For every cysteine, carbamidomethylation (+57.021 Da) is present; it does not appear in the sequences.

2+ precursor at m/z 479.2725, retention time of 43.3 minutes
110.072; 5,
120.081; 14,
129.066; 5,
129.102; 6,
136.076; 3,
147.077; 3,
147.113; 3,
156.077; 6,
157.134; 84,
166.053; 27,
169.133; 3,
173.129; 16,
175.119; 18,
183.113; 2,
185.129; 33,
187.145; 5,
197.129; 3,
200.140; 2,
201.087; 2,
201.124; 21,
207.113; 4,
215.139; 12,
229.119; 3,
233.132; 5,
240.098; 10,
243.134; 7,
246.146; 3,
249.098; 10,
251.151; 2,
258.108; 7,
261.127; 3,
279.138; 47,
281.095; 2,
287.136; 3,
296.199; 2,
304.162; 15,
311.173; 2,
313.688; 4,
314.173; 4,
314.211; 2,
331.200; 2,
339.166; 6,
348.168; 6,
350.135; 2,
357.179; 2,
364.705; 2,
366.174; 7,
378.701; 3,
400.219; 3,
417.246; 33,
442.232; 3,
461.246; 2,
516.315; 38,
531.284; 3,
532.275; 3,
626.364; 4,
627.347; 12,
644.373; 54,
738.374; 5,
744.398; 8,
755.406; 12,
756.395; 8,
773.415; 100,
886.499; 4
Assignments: y1 at 175.119, y2 at 304.162, y3 at 417.246, y4 at 516.315, y5 at 644.373, y6 at 773.415, y7 at 886.499, b2 at 185.129, b3 at 314.173, b4 at 442.232, y2-17 at 287.136, y3-17 at 400.219, y5-18 at 626.364, y5-17 at 627.347, y5-18^2+ at 313.688, y6-18 at 755.406, y6-17 at 756.395, y6-17^2+ at 378.701, a2 at 157.134, int LE-28 at 215.139, int EQ-18 at 240.098, int LE at 243.134, int EQ at 258.108, int EQV-18 at 339.166, int EQV at 357.179
Possible identities:
- ALEQVIER (confidence 99%)
Modifications: none | Monoisotopic mass: 956.5291 Da | Cleavages seen: 7 of 7 | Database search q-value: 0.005 | Species: Danio rerio | Order not fixed by the main ion series: none

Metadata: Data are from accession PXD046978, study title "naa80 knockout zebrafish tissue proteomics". Biological source: Danio rerio. The sample: material: gut; genotype: wild type. Protease used: trypsin. Which instrument and fragmentation? Orbitrap Exploris 480 and HCD.